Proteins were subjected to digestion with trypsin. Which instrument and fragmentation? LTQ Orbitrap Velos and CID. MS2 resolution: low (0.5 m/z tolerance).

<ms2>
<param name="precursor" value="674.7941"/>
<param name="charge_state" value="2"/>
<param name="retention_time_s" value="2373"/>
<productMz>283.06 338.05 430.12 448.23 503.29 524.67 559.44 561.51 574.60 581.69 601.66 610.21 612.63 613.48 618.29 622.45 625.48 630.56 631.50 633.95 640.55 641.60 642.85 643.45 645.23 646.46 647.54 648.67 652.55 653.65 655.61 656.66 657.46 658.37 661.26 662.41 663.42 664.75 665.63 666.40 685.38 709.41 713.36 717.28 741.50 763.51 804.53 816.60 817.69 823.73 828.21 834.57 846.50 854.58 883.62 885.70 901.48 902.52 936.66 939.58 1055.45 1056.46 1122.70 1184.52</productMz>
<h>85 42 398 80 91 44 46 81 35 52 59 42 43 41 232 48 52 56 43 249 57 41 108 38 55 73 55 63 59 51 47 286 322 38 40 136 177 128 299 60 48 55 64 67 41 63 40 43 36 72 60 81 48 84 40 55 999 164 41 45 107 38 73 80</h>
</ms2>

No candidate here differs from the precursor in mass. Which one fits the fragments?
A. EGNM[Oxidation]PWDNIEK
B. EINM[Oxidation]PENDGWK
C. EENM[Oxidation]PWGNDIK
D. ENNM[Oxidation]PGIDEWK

Candidate A.

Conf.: 99%
Identified fragments:
283.06	b3-H2O+
430.12	b4-H2O+
448.23	b4+
503.29	y4+
618.29	y5+
665.63	precursor-H2O++
713.36	b6-H2O+
804.53	y6+
828.21	b7-H2O+
846.50	b7+
901.48	y7+
902.52	y7+ iso1
1055.45	b9-H2O+
1184.52	b10-H2O+